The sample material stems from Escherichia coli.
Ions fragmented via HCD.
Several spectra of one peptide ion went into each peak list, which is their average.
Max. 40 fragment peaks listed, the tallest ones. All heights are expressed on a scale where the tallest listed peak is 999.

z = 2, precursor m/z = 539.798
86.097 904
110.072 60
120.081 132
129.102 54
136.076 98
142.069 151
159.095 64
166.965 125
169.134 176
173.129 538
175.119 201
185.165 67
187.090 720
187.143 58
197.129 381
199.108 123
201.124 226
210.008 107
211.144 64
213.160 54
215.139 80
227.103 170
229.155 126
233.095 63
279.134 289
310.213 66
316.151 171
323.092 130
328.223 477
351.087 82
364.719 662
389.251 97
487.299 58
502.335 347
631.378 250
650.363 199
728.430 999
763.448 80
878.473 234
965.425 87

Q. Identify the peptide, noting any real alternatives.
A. SLDIYQALR [confident, 99%]

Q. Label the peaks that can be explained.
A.
m/z 86.097: imm. L/I
m/z 136.076: imm. Y
m/z 173.129: a2
m/z 175.119: y1
m/z 201.124: b2
m/z 316.151: b3
m/z 487.299: y4
m/z 650.363: y5
m/z 763.448: y6
m/z 878.473: y7